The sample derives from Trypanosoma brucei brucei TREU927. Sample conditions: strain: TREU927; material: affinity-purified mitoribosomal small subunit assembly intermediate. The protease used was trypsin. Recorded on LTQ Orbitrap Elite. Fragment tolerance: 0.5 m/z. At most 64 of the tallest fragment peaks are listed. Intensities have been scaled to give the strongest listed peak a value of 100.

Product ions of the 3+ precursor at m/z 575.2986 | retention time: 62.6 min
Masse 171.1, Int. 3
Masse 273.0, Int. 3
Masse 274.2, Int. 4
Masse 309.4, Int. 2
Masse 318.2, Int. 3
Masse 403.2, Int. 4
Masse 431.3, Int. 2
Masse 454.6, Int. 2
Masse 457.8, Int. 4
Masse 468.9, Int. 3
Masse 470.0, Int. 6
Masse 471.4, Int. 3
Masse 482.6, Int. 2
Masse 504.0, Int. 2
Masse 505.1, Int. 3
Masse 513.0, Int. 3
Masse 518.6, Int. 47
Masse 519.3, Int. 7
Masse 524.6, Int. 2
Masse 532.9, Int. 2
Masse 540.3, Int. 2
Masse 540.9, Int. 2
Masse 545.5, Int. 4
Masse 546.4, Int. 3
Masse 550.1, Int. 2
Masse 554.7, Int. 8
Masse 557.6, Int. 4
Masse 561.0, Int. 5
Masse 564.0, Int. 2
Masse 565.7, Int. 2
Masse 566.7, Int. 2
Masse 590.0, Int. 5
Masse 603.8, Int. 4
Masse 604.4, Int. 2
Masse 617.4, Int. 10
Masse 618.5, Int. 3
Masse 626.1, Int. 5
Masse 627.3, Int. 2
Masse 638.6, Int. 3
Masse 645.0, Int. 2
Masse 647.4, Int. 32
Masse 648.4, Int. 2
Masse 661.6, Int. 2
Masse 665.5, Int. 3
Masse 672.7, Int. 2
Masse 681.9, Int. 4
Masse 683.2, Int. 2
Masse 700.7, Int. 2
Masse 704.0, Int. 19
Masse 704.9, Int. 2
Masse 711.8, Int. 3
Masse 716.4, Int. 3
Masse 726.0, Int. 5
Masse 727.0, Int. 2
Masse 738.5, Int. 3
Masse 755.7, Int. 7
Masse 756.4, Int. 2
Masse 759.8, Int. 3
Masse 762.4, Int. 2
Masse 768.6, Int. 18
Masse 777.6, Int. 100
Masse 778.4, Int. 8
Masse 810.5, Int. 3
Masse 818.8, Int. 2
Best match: AVFLDLEPTVVDEVR with a sodium ion in place of a proton (+21.982 Da); the site is not settled, probability 0.90
Protein: Tubulin alpha chain (TB927.1.2340, Q4GYY5)
Fragment ions:
777.6,y13++
647.4,y11++
704.0,y12++
768.6,y13-H2O++
617.4,y5
590.0,y10++
726.0,b13++
457.8,y8++
274.2,y2
403.2,y3
318.2,b3
171.1,b2
618.5,y5 isotope
716.4,y6
810.5,b7